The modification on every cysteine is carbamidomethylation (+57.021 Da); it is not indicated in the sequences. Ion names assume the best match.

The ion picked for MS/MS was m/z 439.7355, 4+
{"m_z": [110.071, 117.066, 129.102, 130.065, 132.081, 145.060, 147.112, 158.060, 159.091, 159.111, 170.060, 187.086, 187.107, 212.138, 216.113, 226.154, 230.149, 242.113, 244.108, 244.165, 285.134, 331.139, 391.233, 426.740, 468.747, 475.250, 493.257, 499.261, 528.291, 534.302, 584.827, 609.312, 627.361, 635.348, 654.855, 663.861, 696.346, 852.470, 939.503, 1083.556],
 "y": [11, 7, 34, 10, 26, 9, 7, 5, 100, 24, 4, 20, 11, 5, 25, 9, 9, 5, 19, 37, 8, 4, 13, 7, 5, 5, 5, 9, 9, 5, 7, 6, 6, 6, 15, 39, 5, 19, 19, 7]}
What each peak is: y1 at 147.112; y2 at 244.165; y3 at 391.233; y4 at 528.291; y5 at 627.361; y7 at 852.470; y7^2 at 426.740; y8 at 939.503; y9^2 at 534.302; y10^2 at 584.827; y11^2 at 635.348; y12^2 at 663.861; b2 at 187.107; y1-H2O at 129.102; y2-H2O at 226.154; y12-H2O^2 at 654.855; a2 at 159.111; int SG-CO at 117.066; int SG at 145.060; int TK-H2O at 212.138; int GW-CO at 216.113; int TK at 230.149; int GW at 244.108; int HF at 285.134; int SGW at 331.139; int PQVHF at 609.312; H immonium at 110.071; W immonium at 159.091
Match: VSGWGTTKSPQVHFPK
Posterior probability: 0.99
Modifications: none; Formula: C81H122N22O22; Intensity explained: 82%; Residues the ladder does not order: V1-S2, G3-W4, P10-Q11

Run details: The sample is from Homo sapiens. Precursors were fragmented using HCD.